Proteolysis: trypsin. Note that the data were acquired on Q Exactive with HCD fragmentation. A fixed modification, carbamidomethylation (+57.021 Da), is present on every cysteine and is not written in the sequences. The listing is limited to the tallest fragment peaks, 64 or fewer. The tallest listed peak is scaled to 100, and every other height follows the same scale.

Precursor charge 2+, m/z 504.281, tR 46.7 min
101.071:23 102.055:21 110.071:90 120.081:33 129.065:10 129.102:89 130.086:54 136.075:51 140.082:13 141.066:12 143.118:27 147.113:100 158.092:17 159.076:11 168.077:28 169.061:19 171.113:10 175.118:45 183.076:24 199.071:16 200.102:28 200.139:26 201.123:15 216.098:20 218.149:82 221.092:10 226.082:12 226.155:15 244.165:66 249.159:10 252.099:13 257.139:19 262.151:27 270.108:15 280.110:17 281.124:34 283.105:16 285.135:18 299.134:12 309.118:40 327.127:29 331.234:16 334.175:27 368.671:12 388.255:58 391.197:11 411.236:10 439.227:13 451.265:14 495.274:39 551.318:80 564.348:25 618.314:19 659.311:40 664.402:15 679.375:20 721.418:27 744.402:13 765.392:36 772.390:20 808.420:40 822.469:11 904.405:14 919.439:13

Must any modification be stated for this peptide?
No, nothing to report.

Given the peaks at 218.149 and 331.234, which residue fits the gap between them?
Between the peaks lies a gap of 113.085, matching leucine or isoleucine (L/I), for which the residue mass is 113.084.

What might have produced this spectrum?
QGTGLYGIAK
Confidence: almost certain

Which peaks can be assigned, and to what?
* 147.113 = y1
* 129.102 = y1-H2O
* 218.149 = y2
* 551.318 = y5
* 388.255 = y4
* 130.086 = y1-NH3
* 136.075 = imm. Y
* 659.311 = b7-H2O
* 495.274 = parent-H2O(2+)
* 327.127 = b4-NH3
* 168.077 = b2-H2O
* 334.175 = int(GLY)
* 721.418 = y7
* 143.118 = int(GL-CO)
* 200.139 = y2-H2O
* 101.071 = a1
* 216.098 = int(GTG)
* 169.061 = b2-NH3
* 158.092 = a2
* 331.234 = y3
* 664.402 = y6
* 270.108 = b3-NH3
* 201.123 = y2-NH3
* 439.227 = b5-H2O
* 141.066 = int(GT-H2O)
* 159.076 = int(GT)
* 822.469 = y8
* 391.197 = int(GLYG)
* 171.113 = int(GL)
* 221.092 = int(YG)

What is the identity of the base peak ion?
The peak at m/z 147.113 is the ion y1, which here means the last residue (K), charge 1+.

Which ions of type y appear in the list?
y1, y2, y3, y4, y5, y6, y7 and y8.

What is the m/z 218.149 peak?
m/z 218.149: y2, the last 2 residues (AK), charge 1+.

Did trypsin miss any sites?
Missed sites: 0.